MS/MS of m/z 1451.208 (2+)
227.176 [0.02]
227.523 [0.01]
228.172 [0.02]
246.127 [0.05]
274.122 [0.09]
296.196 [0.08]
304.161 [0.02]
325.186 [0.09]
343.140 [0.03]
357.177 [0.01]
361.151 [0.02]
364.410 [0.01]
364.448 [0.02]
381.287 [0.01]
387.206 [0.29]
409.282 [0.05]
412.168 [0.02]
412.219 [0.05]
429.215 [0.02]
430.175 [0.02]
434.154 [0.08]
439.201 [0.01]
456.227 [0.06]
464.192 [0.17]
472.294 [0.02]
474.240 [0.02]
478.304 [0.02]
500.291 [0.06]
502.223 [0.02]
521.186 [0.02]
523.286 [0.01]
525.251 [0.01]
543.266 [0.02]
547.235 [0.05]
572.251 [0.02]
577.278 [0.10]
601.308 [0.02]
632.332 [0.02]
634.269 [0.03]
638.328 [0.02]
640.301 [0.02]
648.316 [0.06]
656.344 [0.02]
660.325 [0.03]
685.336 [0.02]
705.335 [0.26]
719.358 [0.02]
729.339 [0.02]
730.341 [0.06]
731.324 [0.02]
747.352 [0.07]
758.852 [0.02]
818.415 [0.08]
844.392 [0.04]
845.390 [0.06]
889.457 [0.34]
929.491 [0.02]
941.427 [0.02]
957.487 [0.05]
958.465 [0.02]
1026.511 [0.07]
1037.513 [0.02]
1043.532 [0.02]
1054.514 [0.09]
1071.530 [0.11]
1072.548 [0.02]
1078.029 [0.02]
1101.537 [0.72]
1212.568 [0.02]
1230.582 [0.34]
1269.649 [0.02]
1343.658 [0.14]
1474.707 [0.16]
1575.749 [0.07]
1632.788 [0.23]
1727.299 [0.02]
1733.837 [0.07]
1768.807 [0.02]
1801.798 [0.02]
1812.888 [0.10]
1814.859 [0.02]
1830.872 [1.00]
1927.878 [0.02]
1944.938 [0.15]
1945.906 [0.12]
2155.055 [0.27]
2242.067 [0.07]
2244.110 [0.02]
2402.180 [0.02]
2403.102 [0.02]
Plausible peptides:
  LLC(cam)LC(cam)SPLNPTGTMIEPDALGAIC(cam)ER 0.99
Mods: carbamidomethylation on C3, carbamidomethylation on C5 and carbamidomethylation on C24; Calculated monoisotopic mass: 2900.3904 Da; Bonds covered: 21 of 25; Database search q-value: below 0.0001; Protein match: Aminotransferase, class I (MXAN_0531, Q1DEX3); Taxon: Myxococcus xanthus; Precursor neutral mass: 2900.401 Da
Interpreted peaks: 304.161 [y2 +ER]; 464.192 [y3 +C(cam)]; 577.278 [y4 +I]; 648.316 [y5 +A]; 705.335 [y6 +G]; 818.415 [y7 +L]; 889.457 [y8 +A]; 1101.537 [y10 +PD]; 1230.582 [y11 +E]; 1343.658 [y12 +I]; 1474.707 [y13 +M]; 1575.749 [y14 +T]; 1632.788 [y15 +G]; 1733.837 [y16 +T]; 1830.872 [y17 +P]; 1944.938 [y18 +N]; 2155.055 [y20 +PL]; 1078.029 [y20^2]; 2242.067 [y21 +S]; 227.176 [b2 +LL]; 387.206 [b3 +C(cam)]; 500.291 [b4 +L]; 660.325 [b5 +C(cam)]; 747.352 [b6 +S]; 957.487 [b8 +PL]; 1071.530 [b9 +N]; 1269.649 [b11 +PT]; 1212.568 [y11-18]; 1812.888 [y17-18]; 1927.878 [y18-17]; 729.339 [b6-18]; 1054.514 [b9-17]; 472.294 [a4]; 719.358 [a6]; 929.491 [a8]; 1043.532 [a9]; 246.127 [int. LC(cam)-28]; 274.122 [int. LC(cam)]; 325.186 [int. PLN]; 357.177 [int. PTGT]; 412.219 [int. SPLN]; 434.154 [int. C(cam)LC(cam)]; 521.186 [int. C(cam)LC(cam)S]; 523.286 [int. PLNPT]; 547.235 [int. LC(cam)LC(cam)]

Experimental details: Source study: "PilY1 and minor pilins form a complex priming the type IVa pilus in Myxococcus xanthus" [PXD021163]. The biological source of the sample is Myxococcus xanthus DK 1622. Conditions of this sample: strain: DK1622 derivative. The digesting enzyme was trypsin. Acquisition instrument: Q Exactive.